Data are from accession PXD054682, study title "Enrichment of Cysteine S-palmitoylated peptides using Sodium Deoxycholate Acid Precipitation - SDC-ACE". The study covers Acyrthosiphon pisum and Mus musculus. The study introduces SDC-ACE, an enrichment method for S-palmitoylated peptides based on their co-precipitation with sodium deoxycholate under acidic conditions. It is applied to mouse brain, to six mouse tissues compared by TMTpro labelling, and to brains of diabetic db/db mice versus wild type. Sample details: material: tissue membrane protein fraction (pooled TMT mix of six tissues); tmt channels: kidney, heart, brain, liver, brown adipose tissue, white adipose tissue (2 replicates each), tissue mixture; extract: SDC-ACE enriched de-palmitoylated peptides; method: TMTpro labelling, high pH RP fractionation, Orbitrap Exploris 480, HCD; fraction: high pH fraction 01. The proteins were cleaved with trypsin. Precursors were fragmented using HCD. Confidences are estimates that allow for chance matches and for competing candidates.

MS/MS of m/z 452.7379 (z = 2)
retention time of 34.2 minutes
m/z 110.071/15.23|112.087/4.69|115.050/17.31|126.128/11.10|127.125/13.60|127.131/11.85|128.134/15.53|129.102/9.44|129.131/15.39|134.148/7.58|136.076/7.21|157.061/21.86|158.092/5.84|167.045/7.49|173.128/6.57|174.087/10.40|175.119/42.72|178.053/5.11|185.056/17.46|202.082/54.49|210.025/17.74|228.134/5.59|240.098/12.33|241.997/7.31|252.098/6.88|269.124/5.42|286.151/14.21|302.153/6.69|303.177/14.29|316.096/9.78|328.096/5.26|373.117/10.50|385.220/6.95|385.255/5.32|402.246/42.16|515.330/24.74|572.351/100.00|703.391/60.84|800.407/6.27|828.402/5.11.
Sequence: SNMGLVQR - almost certain
PTMs: none | Molecular formula: C36H65N13O12S | Precursor error: +1.8 ppm | Intensity explained: 65% | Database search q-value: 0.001 | Taxon: Mus musculus | Residues the ladder does not order: S1-N2
Identified fragments: 175.119: y1, 303.177: y2, 402.246: y3, 515.330: y4, 572.351: y5, 703.391: y6, 202.082: b2, 158.092: y1-NH3, 286.151: y2-NH3, 385.220: y3-NH3, 800.407: y7-NH3, 185.056: b2-NH3, 316.096: b3-NH3, 373.117: b4-NH3, 174.087: a2, 228.134: internal VQ, 302.153: internal MGL, 112.087: imm R-NH3